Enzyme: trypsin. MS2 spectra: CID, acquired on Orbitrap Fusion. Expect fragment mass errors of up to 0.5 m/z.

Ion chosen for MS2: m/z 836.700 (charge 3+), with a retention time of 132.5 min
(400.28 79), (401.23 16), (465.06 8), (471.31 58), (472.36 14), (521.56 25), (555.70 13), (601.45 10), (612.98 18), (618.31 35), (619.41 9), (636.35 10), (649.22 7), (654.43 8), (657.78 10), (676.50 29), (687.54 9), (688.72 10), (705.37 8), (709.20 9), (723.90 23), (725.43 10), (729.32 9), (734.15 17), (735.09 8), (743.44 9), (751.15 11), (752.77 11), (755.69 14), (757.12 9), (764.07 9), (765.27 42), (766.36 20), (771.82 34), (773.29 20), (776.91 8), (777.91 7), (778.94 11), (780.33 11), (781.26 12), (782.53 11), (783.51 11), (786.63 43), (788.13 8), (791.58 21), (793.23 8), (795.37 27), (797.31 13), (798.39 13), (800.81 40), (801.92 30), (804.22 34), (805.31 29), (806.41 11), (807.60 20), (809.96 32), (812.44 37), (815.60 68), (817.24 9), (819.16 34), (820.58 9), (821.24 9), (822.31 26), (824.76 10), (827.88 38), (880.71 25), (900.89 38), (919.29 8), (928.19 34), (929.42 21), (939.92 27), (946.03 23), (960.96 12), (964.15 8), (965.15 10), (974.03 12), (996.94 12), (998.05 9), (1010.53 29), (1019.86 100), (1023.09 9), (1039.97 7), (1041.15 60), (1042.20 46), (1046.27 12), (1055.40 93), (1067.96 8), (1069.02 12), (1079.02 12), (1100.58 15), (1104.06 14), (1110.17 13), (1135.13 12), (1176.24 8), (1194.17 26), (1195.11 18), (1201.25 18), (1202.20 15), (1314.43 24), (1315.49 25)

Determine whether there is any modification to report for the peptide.
Yep: a TMT 6/10/11-plex tag on the N-terminus, carbamidomethylation on C8, carbamidomethylation on C12 and oxidation on M14.

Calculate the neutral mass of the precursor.
2507.078 Da, found by subtracting 1.00728 from the m/z and multiplying the difference by 3.

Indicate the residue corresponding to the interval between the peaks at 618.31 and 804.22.
With a residue mass of 186.08, tryptophan (W) matches the gap of 185.91.

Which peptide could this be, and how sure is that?
(tmt)-DAGYEYLC(cam)IDDC(cam)WM(ox)APQR
Estimated confidence: 0.99

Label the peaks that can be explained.
400.28 y3, 471.31 y4, 618.31 y5, 804.22 y6, 964.15 y7, 654.43 y10^2+, 734.15 y11^2+, 636.35 b4, 765.27 b5, 1314.43 b9, 657.78 b9^2+, 946.03 b13^2+, 1019.86 b14^2+, 1055.40 b15^2+, 401.23 y3 isotope, 472.36 y4 isotope, 619.41 y5 isotope, 766.36 b5 isotope

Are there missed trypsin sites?
Missed sites: 0.